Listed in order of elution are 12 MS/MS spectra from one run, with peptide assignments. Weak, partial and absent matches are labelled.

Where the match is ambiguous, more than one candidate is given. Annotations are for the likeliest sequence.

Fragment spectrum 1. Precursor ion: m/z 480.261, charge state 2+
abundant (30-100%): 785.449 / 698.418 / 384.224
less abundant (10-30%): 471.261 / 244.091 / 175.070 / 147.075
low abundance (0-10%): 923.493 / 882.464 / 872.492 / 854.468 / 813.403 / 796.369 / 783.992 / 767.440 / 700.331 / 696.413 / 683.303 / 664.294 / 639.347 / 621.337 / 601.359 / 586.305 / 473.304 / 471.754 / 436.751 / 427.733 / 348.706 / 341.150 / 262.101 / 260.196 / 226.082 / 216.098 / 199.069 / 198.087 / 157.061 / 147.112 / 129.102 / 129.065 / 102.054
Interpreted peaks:
y1-H2O: 129.102
a2: 147.075
y1: 147.112
b2-H2O: 157.061
b2: 175.070
b3-H2O: 244.091
y2: 260.196
b3: 262.101
b4-H2O: 341.150
y7-H2O²⁺: 384.224
y8-H2O²⁺: 427.733
y8²⁺: 436.751
precursor-H2O²⁺: 471.261
precursor-NH3²⁺: 471.754
y4: 473.304
y5: 601.359
b7-NH3: 683.303
y6: 698.418
b7: 700.331
y7-H2O: 767.440
y7: 785.449
b8-NH3: 796.369
b8: 813.403
y8-H2O: 854.468
y8: 872.492
Peptide call: SSSPQNVLK
Match confidence: firm
Chemical formula: C40H70N12O15; Intensity explained: 91%

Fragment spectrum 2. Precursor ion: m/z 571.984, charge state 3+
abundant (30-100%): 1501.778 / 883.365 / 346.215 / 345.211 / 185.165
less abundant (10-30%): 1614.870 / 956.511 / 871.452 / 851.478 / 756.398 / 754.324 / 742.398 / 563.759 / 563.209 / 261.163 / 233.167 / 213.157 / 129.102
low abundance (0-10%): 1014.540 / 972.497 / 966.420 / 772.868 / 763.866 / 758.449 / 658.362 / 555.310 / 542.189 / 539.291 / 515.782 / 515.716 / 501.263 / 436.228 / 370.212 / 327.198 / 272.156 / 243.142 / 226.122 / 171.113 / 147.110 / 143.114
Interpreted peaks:
y1-H2O: 129.102
y1: 147.110
a2: 185.165
b2: 213.157
y4-H2O: 370.212
y15³⁺: 501.263
y13²⁺: 658.362
y15-H2O²⁺: 742.398
y7: 758.449
b10: 956.511
y15: 1501.778
y16: 1614.870
Peptide call: VIADKVGGSELEKSPGK
Match confidence: good
Chemical formula: C74H128N20O26; Intensity explained: 42%

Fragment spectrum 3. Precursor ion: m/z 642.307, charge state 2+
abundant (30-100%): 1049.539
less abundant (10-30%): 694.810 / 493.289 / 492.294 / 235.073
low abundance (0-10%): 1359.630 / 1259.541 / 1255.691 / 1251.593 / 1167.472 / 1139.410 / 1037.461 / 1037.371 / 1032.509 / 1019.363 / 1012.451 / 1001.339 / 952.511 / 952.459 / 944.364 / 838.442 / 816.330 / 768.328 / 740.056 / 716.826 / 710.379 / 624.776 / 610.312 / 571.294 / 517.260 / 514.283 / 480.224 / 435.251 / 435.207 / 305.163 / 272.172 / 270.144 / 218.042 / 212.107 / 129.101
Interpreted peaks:
b2: 235.073
precursor-CH4SO²⁺: 610.312
y6: 710.379
y7: 838.442
y9-NH3: 1032.509
y9: 1049.539
Peptide call: SM[Oxidation]PNQYLSATR
Match confidence: good
Chemical formula: C53H86N16O19S; Intensity explained: 46%

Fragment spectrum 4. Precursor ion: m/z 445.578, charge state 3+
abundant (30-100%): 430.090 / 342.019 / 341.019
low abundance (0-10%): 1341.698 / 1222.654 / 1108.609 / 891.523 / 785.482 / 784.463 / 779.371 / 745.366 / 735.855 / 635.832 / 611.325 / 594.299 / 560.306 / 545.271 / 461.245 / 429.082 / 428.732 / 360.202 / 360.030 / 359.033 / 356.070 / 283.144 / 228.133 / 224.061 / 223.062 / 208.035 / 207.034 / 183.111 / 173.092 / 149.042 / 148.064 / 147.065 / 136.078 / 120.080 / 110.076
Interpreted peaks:
b2: 228.133
y3: 360.202
b8-H2O²⁺: 428.732
y4: 461.245
y11²⁺: 611.325
y7: 784.463
Peptide call: LNADHPLLTGQR
Match confidence: good
Chemical formula: C57H95N19O18; Intensity explained: 5%

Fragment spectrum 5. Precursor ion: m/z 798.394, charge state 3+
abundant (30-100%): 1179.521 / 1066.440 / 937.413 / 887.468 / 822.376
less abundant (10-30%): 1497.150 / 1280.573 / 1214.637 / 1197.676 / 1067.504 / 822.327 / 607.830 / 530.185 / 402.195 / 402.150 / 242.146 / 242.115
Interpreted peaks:
b12²⁺: 607.830
y8: 822.376
y9: 937.413
y10: 1066.440
y11: 1179.521
b12: 1214.637
y12: 1280.573
Peptide call: KVDTNASAVNLTIEDGSGSMEVR
Match confidence: tentative

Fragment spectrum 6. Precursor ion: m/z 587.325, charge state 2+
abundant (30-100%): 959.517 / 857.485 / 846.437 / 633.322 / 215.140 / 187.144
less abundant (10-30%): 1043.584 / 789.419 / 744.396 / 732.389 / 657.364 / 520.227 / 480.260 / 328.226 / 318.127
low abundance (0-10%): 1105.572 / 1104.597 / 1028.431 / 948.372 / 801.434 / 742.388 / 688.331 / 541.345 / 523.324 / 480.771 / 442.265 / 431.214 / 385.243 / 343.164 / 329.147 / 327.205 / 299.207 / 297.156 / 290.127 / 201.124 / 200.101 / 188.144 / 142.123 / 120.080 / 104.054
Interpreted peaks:
a2: 187.144
b2: 215.140
internal-LGGV: 327.205
b3: 328.226
b4: 385.243
b5: 442.265
y9²⁺: 480.260
y4: 520.227
b6-H2O: 523.324
y5: 633.322
y6: 732.389
y7: 789.419
y8: 846.437
y9: 959.517
Peptide call: TLLGGVITEDR
Match confidence: firm
Chemical formula: C50H88N14O18; Intensity explained: 68%

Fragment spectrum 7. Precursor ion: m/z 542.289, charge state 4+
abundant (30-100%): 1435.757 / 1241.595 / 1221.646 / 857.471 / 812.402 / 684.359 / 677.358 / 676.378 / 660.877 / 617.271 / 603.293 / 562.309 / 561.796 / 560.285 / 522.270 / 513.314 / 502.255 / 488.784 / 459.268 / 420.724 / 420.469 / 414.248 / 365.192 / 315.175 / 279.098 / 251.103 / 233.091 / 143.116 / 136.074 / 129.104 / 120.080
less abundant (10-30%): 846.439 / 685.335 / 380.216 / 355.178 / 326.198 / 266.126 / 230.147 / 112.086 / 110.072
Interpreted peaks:
Imm-H: 110.072
Imm-F: 120.080
y1-H2O: 129.104
b2: 230.147
internal-GAH: 266.126
internal-PAW: 355.178
internal-VGAH: 365.192
y8-NH3²⁺: 420.724
y11²⁺: 561.796
internal-PAWFD: 617.271
y13²⁺: 660.877
b16²⁺: 846.439
y8: 857.471
y12: 1221.646
y14: 1435.757
Peptide call: TKPAWFDVVGAHPPSTNLTK
Match confidence: good
Chemical formula: C100H152N26O28; Intensity explained: 38%

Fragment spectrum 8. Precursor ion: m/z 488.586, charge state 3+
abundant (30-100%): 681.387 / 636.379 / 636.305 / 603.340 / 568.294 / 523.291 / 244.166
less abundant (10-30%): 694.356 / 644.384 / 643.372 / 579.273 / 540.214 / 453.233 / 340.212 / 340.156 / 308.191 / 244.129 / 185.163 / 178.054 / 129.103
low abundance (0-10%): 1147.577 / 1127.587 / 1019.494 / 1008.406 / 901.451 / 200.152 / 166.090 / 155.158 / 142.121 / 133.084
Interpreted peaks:
y1-H2O: 129.103
a2: 185.163
y2: 244.166
b5: 568.294
y5: 579.273
y6: 636.305
b6: 681.387
Peptide call: LVEPELFGGYDPK
Match confidence: good
Chemical formula: C69H102N14O21; Intensity explained: 41%

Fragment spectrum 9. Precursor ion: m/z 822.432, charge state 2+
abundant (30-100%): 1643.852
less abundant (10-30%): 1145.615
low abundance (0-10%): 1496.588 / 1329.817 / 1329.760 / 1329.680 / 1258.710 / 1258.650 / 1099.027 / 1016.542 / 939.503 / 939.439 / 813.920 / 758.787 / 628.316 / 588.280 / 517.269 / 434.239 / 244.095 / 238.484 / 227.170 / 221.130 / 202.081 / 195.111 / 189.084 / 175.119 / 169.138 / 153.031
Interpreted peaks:
y1: 175.119
b2: 202.081
y4: 517.269
b6: 628.316
precursor-NH3²⁺: 813.920
y8: 1016.542
y10: 1258.650
y11: 1329.680
precursor: 1643.852
Peptide call: NSLAIEEIEKDLNR
Match confidence: good
Chemical formula: C69H118N20O26; Intensity explained: 61%

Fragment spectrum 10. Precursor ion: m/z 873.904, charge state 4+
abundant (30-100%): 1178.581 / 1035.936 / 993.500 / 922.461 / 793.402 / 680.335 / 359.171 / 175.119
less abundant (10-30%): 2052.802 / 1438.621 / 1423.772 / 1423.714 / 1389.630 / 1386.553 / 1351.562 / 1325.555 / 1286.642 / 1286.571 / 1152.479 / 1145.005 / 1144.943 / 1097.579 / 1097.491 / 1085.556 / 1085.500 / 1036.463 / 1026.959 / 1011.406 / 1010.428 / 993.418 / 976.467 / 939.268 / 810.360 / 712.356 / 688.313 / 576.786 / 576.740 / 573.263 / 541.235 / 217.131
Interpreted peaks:
y1: 175.119
internal-PFN: 359.171
b11²⁺: 541.235
b12²⁺: 576.740
y5: 680.335
b25³⁺: 810.360
y7: 922.461
y8-NH3: 976.467
y8: 993.500
b10: 1010.428
b22-H2O²⁺: 1026.959
b22²⁺: 1035.936
b12: 1152.479
y10: 1178.581
Peptide call: DKHAGDADAEAASTANTANTASPFNAAEIDNYLR
Match confidence: good
Chemical formula: C145H222N44O57; Intensity explained: 53%

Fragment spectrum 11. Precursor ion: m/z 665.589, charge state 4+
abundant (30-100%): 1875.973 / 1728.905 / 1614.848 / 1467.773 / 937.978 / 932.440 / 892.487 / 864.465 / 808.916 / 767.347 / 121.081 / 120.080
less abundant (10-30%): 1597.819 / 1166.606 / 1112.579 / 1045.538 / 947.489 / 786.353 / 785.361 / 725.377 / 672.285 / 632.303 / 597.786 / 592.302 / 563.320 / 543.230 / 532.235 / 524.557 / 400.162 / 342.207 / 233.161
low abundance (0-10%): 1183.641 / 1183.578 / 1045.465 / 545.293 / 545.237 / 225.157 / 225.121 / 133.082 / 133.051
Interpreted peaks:
Imm-F: 120.080
b2-H2O: 225.121
y10²⁺: 592.302
b6: 672.285
y13-H2O²⁺: 725.377
b7-H2O: 767.347
b7: 785.361
y15²⁺: 864.465
b8: 932.440
y16²⁺: 937.978
b9: 1045.538
y9: 1112.579
y10-NH3: 1166.606
y13: 1467.773
y14-NH3: 1597.819
y14: 1614.848
Peptide call: EIGEENIFLFGNLAESVDELRHK
Match confidence: good
Chemical formula: C118H183N31O39; Intensity explained: 53%

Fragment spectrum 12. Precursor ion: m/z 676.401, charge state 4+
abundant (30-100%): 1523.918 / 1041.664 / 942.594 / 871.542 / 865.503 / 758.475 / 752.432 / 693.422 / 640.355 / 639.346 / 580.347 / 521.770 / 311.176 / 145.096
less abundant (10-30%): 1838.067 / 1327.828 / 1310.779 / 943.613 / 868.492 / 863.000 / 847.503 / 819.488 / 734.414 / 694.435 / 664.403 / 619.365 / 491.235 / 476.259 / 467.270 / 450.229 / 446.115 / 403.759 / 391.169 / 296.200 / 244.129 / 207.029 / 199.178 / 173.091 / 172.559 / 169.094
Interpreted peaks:
a2: 145.096
b2: 173.091
internal-PNAAIL: 580.347
b7: 639.346
y13²⁺: 664.403
b8-H2O: 734.414
b8: 752.432
y7: 758.475
y16²⁺: 819.488
b9-H2O: 847.503
y17²⁺: 863.000
b9: 865.503
y9: 942.594
y10: 1041.664
y13-NH3: 1310.779
y15: 1523.918
y18: 1838.067
Peptide call: TAPNAAILIISNPVNATVAIAAEVLKK
Match confidence: good
Chemical formula: C122H212N32O36; Intensity explained: 55%

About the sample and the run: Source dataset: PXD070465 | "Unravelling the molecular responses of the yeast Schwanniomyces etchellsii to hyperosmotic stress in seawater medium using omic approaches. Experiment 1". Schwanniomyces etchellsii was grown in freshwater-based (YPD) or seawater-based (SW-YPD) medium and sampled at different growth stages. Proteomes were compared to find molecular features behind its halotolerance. Sample conditions: organism: Schwanniomyces etchellsii; strain: CECT 11406; material: yeast cells. Proteolysis: trypsin. The peptides were measured on TripleTOF 6600+.